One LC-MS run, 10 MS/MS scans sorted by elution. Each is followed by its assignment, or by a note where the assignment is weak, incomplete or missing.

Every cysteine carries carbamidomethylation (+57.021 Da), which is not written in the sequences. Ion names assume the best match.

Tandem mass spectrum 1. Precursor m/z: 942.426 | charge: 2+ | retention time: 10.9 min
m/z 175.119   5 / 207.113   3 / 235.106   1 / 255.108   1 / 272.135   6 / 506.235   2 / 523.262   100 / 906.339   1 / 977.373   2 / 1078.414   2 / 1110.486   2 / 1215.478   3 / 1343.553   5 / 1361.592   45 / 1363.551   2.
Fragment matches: nothing assigned
Peptide call: none found

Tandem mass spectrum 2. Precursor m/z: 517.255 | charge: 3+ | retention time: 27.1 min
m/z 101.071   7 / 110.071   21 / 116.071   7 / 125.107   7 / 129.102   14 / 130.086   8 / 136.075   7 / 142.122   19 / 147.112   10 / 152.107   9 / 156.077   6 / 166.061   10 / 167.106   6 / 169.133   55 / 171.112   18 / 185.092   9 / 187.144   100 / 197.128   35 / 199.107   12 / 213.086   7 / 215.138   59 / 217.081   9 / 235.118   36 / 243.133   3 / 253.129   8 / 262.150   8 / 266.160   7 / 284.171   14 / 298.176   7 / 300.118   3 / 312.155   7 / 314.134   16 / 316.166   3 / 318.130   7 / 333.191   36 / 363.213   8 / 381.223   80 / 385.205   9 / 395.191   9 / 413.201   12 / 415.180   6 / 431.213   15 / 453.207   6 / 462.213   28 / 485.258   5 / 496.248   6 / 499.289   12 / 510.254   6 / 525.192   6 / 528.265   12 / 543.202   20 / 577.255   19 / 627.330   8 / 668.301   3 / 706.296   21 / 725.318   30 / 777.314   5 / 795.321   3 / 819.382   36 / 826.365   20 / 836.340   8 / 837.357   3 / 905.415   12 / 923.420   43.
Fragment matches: 110.071 = immonium H; 129.102 = y1-H2O+; 130.086 = y1-NH3+; 147.112 = y1+; 171.112 = int. PT-CO; 185.092 = int. DP-CO; 187.144 = a2+; 197.128 = b2-H2O+; 199.107 = int. PT; 213.086 = int. DP; 215.138 = b2+; 217.081 = int. TD; 235.118 = int. PH; 266.160 = y2-H2O+; 284.171 = y2+; 298.176 = b3-H2O+; 300.118 = int. TTD-H2O; 312.155 = int. DPV; 314.134 = int. TDP; 318.130 = int. TTD; 363.213 = y3-H2O+; 381.223 = y3+; 413.201 = b4-H2O+; 415.180 = int. TTDP; 431.213 = b4+; 453.207 = y9-H2O++; 462.213 = y9++; 496.248 = y4+; 510.254 = b5-H2O+; 528.265 = b5+; 543.202 = int. PTGGDD; 627.330 = b6+; 668.301 = y6+; 725.318 = y7+; 826.365 = y8+; 905.415 = y9-H2O+; 923.420 = y9+
Peptide call: LTTDPVPTGGDDPHK
Confidence in the match: very high, 99%
Molecular formula: C66H104N18O25
Share of listed intensity explained: 69%

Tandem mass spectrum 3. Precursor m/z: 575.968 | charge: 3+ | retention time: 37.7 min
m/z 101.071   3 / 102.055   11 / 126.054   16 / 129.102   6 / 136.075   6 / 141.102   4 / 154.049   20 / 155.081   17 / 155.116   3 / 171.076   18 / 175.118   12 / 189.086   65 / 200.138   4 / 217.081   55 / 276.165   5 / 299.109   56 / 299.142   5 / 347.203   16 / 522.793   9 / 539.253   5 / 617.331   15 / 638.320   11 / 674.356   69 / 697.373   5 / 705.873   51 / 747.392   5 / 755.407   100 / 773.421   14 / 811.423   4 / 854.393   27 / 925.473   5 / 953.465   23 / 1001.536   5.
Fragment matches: 102.055 = immonium E; 175.118 = y1+; 189.086 = a2+; 217.081 = b2+; 276.165 = y2+; 347.203 = y3+; 617.331 = y6+; 674.356 = y7+; 705.873 = y14++; 755.407 = y15++; 773.421 = y8+; 811.423 = y16-NH3++; 854.393 = b8+; 925.473 = a9+; 953.465 = b9+; 1001.536 = y10+
Peptide call: SEVGD(-18.01)RVEVVGGNVATR
Confidence in the match: moderate, 75%
Alternatives: SEVGDRVE(-18.01)VVGGNVATR - very low, 10%; other - very low, 15%
These differ only in where the modification sits.

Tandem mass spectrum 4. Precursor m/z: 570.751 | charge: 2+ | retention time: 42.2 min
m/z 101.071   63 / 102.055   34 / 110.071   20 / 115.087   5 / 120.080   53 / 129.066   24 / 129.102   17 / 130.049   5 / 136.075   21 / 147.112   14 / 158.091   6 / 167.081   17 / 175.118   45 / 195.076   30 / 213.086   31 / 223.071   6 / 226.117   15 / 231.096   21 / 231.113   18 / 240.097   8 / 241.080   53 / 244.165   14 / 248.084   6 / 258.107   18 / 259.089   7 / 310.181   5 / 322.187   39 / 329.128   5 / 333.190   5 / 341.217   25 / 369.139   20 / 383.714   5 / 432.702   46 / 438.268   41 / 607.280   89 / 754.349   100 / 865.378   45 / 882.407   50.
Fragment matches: 101.071 = immonium Q; 102.055 = a1+; 120.080 = immonium F; 158.091 = y1-NH3+; 175.118 = y1+; 231.096 = a2+; 240.097 = int. EQ-H2O; 241.080 = b2-H2O+; 258.107 = int. EQ; 259.089 = b2+; 322.187 = y2+; 369.139 = b3-H2O+; 432.702 = y7-H2O++; 607.280 = y5+; 754.349 = y6+; 865.378 = y7-NH3+; 882.407 = y7+
Peptide call: EEQFN(-17.03)STFR
Confidence in the match: moderate, 70%
Alternatives: other - very low, 30%

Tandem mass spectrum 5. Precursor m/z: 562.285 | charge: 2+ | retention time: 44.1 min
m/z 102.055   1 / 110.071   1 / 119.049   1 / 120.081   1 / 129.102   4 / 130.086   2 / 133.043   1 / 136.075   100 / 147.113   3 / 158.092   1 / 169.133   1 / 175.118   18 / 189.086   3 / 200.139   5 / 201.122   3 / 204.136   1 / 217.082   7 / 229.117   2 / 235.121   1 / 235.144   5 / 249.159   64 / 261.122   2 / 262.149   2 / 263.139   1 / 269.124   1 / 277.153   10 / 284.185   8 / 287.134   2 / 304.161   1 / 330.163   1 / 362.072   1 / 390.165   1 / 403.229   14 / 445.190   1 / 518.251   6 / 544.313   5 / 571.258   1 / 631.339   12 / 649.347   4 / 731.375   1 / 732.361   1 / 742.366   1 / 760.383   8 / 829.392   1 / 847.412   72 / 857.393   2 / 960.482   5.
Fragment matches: 102.055 = immonium E; 136.075 = immonium Y; 158.092 = y1-NH3+; 175.118 = y1+; 189.086 = int. SQ(+0.98)-CO; 201.122 = int. IS; 217.082 = int. SQ(+0.98); 229.117 = int. ID; 249.159 = a2+; 277.153 = b2+; 287.134 = y2-NH3+; 304.161 = y2+; 330.163 = int. ISQ(+0.98); 403.229 = y3+; 445.190 = int. SQ(+0.98)ID; 518.251 = y4+; 631.339 = y5+; 742.366 = y6-H2O+; 760.383 = y6+; 847.412 = y7+
Peptide call: YISQ(+0.98)IDVER
Confidence in the match: very high, 99%
Molecular formula: C49H78N12O18
Share of listed intensity explained: 84%

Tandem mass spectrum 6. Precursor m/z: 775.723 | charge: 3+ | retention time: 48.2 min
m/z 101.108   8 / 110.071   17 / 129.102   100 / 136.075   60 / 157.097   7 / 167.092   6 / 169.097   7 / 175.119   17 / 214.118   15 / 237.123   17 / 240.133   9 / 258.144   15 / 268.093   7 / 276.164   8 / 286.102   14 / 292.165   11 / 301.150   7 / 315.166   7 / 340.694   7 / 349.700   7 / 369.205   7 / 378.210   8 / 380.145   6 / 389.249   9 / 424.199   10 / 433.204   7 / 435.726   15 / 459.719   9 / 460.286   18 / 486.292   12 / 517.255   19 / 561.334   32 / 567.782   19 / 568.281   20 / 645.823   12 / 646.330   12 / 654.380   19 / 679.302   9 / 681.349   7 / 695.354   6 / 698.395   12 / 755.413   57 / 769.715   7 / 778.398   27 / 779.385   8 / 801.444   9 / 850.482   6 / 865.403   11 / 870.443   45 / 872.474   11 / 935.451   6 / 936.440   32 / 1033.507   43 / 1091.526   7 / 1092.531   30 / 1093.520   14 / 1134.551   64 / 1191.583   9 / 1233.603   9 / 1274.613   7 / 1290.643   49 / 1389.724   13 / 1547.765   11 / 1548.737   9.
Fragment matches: 101.108 = a1+; 110.071 = immonium H; 129.102 = int. VG-CO; 136.075 = immonium Y; 157.097 = int. VG; 175.119 = y1+; 240.133 = int. VSA-H2O; 258.144 = int. VSA; 276.164 = y2+; 292.165 = b2+; 315.166 = int. SAVG; 340.694 = y6-H2O++; 349.700 = y6++; 369.205 = y7-H2O++; 378.210 = y7++; 380.145 = int. TYD; 389.249 = y3+; 424.199 = b8-H2O++; 433.204 = b8++; 435.726 = y8++; 459.719 = b9-H2O++; 460.286 = y4+; 517.255 = y9++; 561.334 = y5+; 567.782 = y10++; 568.281 = y10++ 13C; 645.823 = y12++; 646.330 = y12++ 13C; 679.302 = b6+; 695.354 = y13++; 698.395 = y6+; 755.413 = y7+; 769.715 = p-H2O+++; 865.403 = b8+; 870.443 = y8+; 936.440 = b9+; 1033.507 = y9+; 1092.531 = b11+; 1134.551 = y10+; 1191.583 = b12+; 1233.603 = y11+; 1290.643 = y12+; 1389.724 = y13+; 1547.765 = y15+
Peptide call: KYSQGN(+0.98)VSAVGVTYDGHTALTR
Confidence in the match: low, 60%
Alternatives: KYSQ(+0.98)GNVSAVGVTYDGHTALTR - very low, 35%
These differ only in where the modification sits.

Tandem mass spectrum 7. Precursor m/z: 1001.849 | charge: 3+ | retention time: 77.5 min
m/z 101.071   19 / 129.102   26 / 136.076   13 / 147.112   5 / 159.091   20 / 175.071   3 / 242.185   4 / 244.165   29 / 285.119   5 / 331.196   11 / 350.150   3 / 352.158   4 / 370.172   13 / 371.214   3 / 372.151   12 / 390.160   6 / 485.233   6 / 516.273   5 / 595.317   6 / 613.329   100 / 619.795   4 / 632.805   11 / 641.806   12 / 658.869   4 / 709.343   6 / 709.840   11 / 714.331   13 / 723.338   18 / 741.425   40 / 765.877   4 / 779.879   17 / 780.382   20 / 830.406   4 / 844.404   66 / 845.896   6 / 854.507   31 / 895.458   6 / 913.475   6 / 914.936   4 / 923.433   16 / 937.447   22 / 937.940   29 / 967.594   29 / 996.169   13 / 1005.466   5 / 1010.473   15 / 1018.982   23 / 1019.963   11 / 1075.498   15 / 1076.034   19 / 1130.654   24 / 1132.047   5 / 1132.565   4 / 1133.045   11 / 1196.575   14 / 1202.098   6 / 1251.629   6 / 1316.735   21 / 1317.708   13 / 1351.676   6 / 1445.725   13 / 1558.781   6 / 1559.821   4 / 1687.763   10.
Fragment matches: 101.071 = immonium Q; 129.102 = y1-H2O+; 136.076 = immonium Y; 147.112 = y1+; 159.091 = immonium W; 175.071 = b2+; 244.165 = y2+; 285.119 = b3-H2O+; 331.196 = y3+; 370.172 = int. PGQS; 371.214 = y7++; 372.151 = b4-H2O+; 390.160 = b4+; 485.233 = b5-H2O+; 516.273 = y5+; 595.317 = y6-H2O+; 613.329 = y6+; 741.425 = y7+
Peptide call: SSQSIVYINGNTYLEWYLQKPGQSPK as its M+3 isotope
Confidence in the match: high, 85%
Alternatives: other - very low, 15%
Molecular formula: C137H206N34O42
Share of listed intensity explained: 35%

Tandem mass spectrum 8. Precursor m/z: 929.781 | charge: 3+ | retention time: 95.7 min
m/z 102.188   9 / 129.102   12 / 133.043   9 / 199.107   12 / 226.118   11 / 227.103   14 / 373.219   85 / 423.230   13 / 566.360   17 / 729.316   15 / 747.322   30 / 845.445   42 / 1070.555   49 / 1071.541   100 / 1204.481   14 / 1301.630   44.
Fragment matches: 133.043 = immonium C(cam); 199.107 = int. PT; 226.118 = int. PQ; 227.103 = int. EP; 373.219 = y3+; 423.230 = y7++; 729.316 = b7-H2O+; 747.322 = b7+; 845.445 = y7+; 1070.555 = y19++; 1071.541 = y9+; 1301.630 = y11+
Peptide call: EFAGENVPQACVAITEPQ(+0.98)PLFDPTR
Confidence in the match: high, 85%
Alternatives: other - very low, 15%
Molecular formula: C123H187N31O41S
Share of listed intensity explained: 89%

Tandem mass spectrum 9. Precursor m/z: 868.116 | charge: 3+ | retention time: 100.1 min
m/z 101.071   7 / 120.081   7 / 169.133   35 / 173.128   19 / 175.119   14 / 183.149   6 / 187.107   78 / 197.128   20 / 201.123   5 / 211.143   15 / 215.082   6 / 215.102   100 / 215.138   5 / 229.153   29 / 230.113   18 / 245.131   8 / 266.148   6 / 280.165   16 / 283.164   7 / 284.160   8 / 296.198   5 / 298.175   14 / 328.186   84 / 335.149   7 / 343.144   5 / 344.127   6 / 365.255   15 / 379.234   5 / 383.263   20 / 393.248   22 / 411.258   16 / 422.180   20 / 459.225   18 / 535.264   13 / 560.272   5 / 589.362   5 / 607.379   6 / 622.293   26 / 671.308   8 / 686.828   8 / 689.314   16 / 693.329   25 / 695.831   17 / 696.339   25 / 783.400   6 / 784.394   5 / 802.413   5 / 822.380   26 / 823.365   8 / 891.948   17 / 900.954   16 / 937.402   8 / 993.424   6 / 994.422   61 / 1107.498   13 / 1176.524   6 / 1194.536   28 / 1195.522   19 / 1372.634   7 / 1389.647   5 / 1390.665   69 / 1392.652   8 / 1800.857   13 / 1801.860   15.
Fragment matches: 101.071 = immonium Q; 175.119 = y1+; 335.149 = y2+; 422.180 = y3+; 535.264 = y4+; 622.293 = y5+; 693.329 = y6+; 822.380 = y7+; 937.402 = y8+; 994.422 = y9+; 1107.498 = y10+
Peptide call: GVLM(+15.99)TQSPLSLPVRLGDQ(+0.98)ASISCR
Confidence in the match: high, 90%
Molecular formula: C109H188N32O37S2
Share of listed intensity explained: 19%

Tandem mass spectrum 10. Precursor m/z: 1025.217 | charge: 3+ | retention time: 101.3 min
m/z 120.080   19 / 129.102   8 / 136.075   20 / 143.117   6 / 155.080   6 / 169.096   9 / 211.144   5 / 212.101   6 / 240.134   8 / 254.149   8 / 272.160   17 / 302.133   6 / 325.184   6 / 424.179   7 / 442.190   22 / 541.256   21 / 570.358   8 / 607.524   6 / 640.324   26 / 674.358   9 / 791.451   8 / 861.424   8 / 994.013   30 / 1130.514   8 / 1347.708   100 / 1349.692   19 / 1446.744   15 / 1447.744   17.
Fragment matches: 120.080 = immonium F; 129.102 = y1-H2O+; 143.117 = a2+; 169.096 = int. PA; 211.144 = int. LP; 240.134 = int. PAA; 254.149 = b3-H2O+; 272.160 = b3+; 302.133 = int. SDV; 442.190 = int. PAASD; 541.256 = int. PAASDV; 674.358 = y13++; 791.451 = y7+; 861.424 = b8+; 994.013 = y20++; 1347.708 = y13+; 1446.744 = y14+; 1447.744 = y14+ 13C
Peptide call: GLTFDDVLLLPAASDVVPATADTSSQLTKK
Confidence in the match: low, 60%
Alternatives: other - low, 40%

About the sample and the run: Conditions of this sample: organism: Mycobacterium smegmatis; material: cell lysate immunoprecipitate; treatment: anti-FLAG pull-down; time: 12 h growth. Digest: trypsin. MS/MS on orbitrap, fragmentation by HCD.